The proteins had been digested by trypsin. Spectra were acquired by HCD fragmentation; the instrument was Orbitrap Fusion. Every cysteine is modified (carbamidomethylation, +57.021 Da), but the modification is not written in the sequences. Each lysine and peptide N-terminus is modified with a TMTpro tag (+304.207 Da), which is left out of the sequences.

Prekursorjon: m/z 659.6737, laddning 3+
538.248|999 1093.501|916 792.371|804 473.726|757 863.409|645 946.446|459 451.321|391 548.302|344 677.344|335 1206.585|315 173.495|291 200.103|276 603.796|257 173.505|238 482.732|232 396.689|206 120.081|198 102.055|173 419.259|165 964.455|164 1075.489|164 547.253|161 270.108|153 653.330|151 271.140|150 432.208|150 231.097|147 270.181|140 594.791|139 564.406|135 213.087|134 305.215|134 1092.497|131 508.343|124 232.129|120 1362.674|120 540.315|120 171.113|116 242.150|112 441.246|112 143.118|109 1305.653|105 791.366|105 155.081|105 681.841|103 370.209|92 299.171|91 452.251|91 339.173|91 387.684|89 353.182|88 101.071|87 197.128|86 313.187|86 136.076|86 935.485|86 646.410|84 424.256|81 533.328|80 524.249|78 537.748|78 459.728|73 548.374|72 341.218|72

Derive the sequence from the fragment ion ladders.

The precursor sits at m/z 659.6737 with charge 3+, so the neutral mass is 1975.999 Da.

b series (read from the N-terminus; start 1.007, a proton):
b1 419.259: +418.252 = N with the terminal +304.21
b2 548.302: +129.043 = E
b3 677.344: +129.042 = E
b4 792.371: +115.027 = D
b5 863.409: +71.038 = A
b6 964.455: +101.046 = T
b7 1093.501: +129.046 = E
b8 1206.585: +113.084 = L/I
b9 1305.653: +99.068 = V
b10 1362.674: +57.021 = G
Delta (MH+ - H2O - last b): 596.32 = unidentified residues

What the steps support is NEEDATELVG[gap 596.32]; they leave the rest open. Each L may be isoleucine.

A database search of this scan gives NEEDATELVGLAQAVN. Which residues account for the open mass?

596.32: LAQAVN, 596.328 by calculation
Calculated mass 1976.002 Da; observed 1975.999 Da.

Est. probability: 99%
Interpreted peaks: 1093.50: b(7), 792.37: b(4), 863.41: b(5), 946.45: b(6)-H2O, 548.30: b(2), 677.34: b(3), 1206.59: b(8), 102.06: immonium E, 419.26: b(1), 964.46: b(6), 1075.49: b(7)-H2O, 271.14: int(AQA), 270.18: int(LVG), 305.22: cleaved tag, 232.13: y(2), 1362.67: b(10), 242.15: int(GLA), 1305.65: b(9), 370.21: int(GLAQ), 299.17: int(QAV), 101.07: immonium Q, 313.19: int(LAQ), 341.22: int(VGLA)